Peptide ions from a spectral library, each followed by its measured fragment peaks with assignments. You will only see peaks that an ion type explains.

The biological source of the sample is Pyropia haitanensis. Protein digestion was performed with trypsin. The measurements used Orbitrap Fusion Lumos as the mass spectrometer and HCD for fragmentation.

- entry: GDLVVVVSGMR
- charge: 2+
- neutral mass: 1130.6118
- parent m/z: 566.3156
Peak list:
175.118 (20) y1
286.140 (67) b3
385.212 (23) b4
433.187 (14) y4-NH3
450.219 (20) y4
549.283 (43) y5
648.354 (81) y6
747.424 (100) y7
END
Conf.: 99%

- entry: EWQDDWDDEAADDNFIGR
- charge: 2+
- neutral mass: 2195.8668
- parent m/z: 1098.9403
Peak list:
159.092 (20) Imm-W
175.119 (35) y1
232.140 (46) y2
288.134 (26) a2
298.118 (54) b2-H2O
345.222 (26) y3
359.119 (32) internal-QDD
606.339 (54) y5
721.363 (50) y6
836.388 (43) y7
907.433 (66) y8
978.464 (70) y9
1222.535 (53) y11
1337.564 (100) y12
1523.637 (44) y13
1638.675 (24) y14
1639.677 (28) y14 iso1
1753.672 (39) y15
END
Conf.: 99%

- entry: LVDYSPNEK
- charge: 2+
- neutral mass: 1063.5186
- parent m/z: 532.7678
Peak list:
129.103 (16) y1-H2O
136.076 (13) Imm-Y
147.113 (32) y1
185.164 (82) a2
213.157 (14) b2
487.252 (61) y4
524.247 (15) precursor-NH3²⁺
574.281 (24) y5
737.351 (24) y6
852.376 (100) y7
951.430 (14) y8
END
Conf.: 99%